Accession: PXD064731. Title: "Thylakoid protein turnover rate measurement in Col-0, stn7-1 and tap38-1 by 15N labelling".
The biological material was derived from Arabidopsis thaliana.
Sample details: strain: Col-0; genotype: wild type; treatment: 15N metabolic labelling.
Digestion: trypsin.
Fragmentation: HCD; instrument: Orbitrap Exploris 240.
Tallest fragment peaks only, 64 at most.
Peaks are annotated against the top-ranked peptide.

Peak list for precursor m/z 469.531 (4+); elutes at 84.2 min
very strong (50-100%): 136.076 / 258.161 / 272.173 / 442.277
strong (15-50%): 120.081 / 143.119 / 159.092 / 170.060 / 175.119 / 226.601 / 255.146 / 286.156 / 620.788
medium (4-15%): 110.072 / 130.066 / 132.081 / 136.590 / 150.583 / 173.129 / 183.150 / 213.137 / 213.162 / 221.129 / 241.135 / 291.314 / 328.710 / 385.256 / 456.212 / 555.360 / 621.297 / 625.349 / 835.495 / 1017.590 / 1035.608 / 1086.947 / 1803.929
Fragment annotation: y4 (442.28), a2 (258.16), y2 (272.17), immonium F (120.08), immonium W (159.09), b2 (286.16), y1 (175.12), y2-NH3 (255.15), y2^2 (136.59), immonium H (110.07), y5 (555.36), y3 (385.26), int(VL) (213.16)
Best hit: WVLFNLHPLLSIGLPR (confidence 0.90)
Modifications: none
Molecular formula: C92H143N23O19
Calculated mass: 1874.0931 Da
Bond coverage: 6 of 15
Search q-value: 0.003
Measured neutral mass: 1874.095 Da
Order not fixed by the main ion series: W1-V2, L3-S11